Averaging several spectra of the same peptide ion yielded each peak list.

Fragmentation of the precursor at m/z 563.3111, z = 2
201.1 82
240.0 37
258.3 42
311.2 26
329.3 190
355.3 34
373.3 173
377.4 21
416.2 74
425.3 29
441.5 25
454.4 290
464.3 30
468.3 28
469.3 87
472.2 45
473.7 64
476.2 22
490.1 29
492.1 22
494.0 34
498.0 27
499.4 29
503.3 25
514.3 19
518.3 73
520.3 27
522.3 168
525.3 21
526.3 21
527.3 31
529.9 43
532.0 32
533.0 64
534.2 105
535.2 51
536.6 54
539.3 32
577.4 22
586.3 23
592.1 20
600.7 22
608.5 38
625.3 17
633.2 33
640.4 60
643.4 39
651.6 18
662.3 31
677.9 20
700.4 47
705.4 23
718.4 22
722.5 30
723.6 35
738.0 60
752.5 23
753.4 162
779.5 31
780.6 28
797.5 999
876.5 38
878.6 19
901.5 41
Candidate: AEQPITLPEK, 99%
Mods: none
Chemical formula: C50H84N12O17
Theoretical neutral mass: 1124.6077 Da
Bond coverage: 6 of 9
Protein: Sensor protein EvgS (evgS, P30855)
Residues: 949-958
Organism: Escherichia coli
Ions assigned:
201.1 82 b2
240.0 37 none
258.3 42 none
311.2 26 b3-18
329.3 190 b3
355.3 34 y3-18
373.3 173 y3
377.4 21 none
416.2 74 none
425.3 29 none
441.5 25 none
454.4 290 y8-18(2+)
464.3 30 none
468.3 28 y4-18
469.3 87 y4-17
472.2 45 none
473.7 64 none
476.2 22 none
490.1 29 none
492.1 22 none
494.0 34 none
498.0 27 none
499.4 29 none
503.3 25 none
514.3 19 none
518.3 73 none
520.3 27 none
522.3 168 b5-17
525.3 21 none
526.3 21 none
527.3 31 none
529.9 43 none
532.0 32 none
533.0 64 none
534.2 105 none
535.2 51 none
536.6 54 none
539.3 32 b5
577.4 22 none
586.3 23 none
592.1 20 none
600.7 22 none
608.5 38 none
625.3 17 none
633.2 33 none
640.4 60 b6
643.4 39 none
651.6 18 none
662.3 31 none
677.9 20 none
700.4 47 y6
705.4 23 none
718.4 22 none
722.5 30 none
723.6 35 none
738.0 60 none
752.5 23 none
753.4 162 b7
779.5 31 y7-18
780.6 28 none
797.5 999 y7
876.5 38 none
878.6 19 none
901.5 41 none

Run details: The sample was prepared from Escherichia coli. MS2 fragmentation method: CID. Fragment m/z values are accurate only to about 0.5.